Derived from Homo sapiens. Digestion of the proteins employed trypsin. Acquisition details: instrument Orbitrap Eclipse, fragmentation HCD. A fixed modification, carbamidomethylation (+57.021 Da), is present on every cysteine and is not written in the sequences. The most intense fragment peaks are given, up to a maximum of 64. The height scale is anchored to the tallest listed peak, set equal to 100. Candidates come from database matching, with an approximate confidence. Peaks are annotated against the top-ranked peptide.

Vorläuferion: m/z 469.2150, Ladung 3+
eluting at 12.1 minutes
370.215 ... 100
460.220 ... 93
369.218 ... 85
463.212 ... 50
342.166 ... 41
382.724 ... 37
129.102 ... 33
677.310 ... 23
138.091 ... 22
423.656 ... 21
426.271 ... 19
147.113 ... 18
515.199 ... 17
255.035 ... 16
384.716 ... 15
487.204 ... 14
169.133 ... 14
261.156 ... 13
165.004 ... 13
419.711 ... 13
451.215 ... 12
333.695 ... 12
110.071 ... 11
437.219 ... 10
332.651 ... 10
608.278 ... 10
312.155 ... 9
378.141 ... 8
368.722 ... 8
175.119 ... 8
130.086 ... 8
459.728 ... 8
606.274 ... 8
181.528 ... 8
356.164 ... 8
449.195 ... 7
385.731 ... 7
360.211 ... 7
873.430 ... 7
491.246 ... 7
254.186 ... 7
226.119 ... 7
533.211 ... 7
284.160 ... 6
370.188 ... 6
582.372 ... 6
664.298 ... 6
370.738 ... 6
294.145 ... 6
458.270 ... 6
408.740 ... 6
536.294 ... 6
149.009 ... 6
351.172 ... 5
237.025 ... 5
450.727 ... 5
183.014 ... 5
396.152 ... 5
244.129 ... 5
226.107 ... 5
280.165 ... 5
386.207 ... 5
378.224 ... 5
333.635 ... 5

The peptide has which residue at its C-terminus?
It is lysine (K).

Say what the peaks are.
[(147.113, "y1"), (261.156, "y2"), (491.246, "y4"), (606.274, "y5"), (677.310, "y6"), (873.430, "y8"), (437.219, "y8 2+"), (396.152, "b3"), (533.211, "b4"), (129.102, "y1-H2O"), (130.086, "y1-NH3"), (244.129, "y2-NH3"), (378.141, "b3-H2O"), (515.199, "b4-H2O"), (356.164, "b6-H2O 2+"), (449.195, "b8-H2O 2+"), (463.212, "precursor-H2O 3+"), (110.071, "imm H")]

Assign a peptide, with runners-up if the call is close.
EEHHPVADTENK (confidence 0.99)

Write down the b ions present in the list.
b3 and b4.

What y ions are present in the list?
y1, y2, y4, y5, y6 and y8.